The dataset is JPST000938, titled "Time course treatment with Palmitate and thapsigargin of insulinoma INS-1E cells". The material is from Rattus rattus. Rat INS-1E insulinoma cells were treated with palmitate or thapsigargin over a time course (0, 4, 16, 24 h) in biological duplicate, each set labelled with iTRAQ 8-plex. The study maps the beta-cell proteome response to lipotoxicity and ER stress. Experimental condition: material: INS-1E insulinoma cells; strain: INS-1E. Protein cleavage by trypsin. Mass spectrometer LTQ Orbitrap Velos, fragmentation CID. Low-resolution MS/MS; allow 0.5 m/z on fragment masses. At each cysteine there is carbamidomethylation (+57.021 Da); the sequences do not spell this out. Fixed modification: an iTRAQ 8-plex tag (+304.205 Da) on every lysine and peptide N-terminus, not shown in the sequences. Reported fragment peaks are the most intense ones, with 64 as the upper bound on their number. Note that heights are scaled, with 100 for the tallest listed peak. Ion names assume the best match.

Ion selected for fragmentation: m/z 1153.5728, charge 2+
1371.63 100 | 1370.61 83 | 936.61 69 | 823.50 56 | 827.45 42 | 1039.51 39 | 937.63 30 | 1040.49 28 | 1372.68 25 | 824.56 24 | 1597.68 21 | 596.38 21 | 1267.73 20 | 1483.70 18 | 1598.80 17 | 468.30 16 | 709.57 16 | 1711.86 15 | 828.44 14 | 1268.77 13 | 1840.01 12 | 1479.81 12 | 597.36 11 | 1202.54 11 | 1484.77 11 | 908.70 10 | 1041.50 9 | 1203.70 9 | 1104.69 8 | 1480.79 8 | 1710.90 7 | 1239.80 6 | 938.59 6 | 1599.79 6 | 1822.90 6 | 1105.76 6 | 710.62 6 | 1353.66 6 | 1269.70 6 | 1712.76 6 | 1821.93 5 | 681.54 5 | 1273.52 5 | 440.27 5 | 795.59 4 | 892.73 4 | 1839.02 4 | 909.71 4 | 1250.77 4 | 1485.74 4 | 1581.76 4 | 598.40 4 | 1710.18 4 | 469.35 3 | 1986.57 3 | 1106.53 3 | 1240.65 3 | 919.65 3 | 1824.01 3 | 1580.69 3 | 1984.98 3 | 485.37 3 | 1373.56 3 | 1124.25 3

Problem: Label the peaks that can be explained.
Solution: 440.27 a1+ | 468.30 b1+ | 469.35 b1+ iso1 | 596.38 b2+ | 597.36 y4+ | 598.40 y4+ iso1 | 681.54 a3+ | 709.57 b3+ | 710.62 b3+ iso1 | 795.59 a4+ | 823.50 b4+ | 824.56 b4+ iso1 | 827.45 y6+ | 828.44 y6+ iso1 | 908.70 a5+ | 919.65 b5-NH3+ | 936.61 b5+ | 937.63 b5+ iso1 | 1039.51 y8+ | 1040.49 y8+ iso1 | 1104.69 b7+ | 1105.76 b7+ iso1 | 1202.54 y9+ | 1203.70 y9+ iso1 | 1239.80 a8+ | 1250.77 b8-NH3+ | 1267.73 b8+ | 1268.77 b8+ iso1 | 1273.52 y10+ | 1353.66 y11-NH3+ | 1370.61 y11+ | 1479.81 b10+ | 1480.79 b10+ iso1 | 1483.70 y12+ | 1484.77 y12+ iso1 | 1597.68 y13+ | 1598.80 y13+ iso1 | 1710.90 y14+ | 1821.93 y15-NH3+ | 1822.90 y15-NH3+ iso1 | 1839.02 y15+

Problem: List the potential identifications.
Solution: YQLNLPAYPDTECVYR
Confidence: 99%

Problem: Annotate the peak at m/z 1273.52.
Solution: The signal at m/z 1273.52 corresponds to y10+, namely the last 10 residues (AYPDTECVYR), charge 1+.